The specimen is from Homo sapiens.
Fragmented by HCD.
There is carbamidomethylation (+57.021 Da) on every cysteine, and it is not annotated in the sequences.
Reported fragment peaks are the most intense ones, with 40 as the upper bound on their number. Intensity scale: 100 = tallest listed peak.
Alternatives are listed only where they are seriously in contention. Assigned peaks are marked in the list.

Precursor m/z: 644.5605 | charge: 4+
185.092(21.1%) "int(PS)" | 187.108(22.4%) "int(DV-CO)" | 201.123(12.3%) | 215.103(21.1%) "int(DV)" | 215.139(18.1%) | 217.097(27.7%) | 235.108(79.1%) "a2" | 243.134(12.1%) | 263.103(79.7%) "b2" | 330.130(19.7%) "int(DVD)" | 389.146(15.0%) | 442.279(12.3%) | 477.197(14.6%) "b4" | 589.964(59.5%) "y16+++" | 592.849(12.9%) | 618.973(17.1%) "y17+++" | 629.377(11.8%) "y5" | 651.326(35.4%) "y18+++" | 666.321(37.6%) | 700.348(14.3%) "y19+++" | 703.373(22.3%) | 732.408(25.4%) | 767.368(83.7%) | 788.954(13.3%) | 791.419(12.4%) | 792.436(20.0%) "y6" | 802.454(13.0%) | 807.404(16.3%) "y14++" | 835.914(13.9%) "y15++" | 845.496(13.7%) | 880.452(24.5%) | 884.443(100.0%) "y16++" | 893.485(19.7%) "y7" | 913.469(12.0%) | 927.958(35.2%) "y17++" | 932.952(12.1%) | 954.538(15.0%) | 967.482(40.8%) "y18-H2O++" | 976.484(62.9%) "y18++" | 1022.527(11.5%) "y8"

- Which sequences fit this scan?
  1. FDVDFPSPGPHGGDKETYNNIIR [0.99]

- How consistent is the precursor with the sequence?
  Error -0.4 ppm vs. calculated m/z 644.5608.

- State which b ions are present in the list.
  b2 and b4.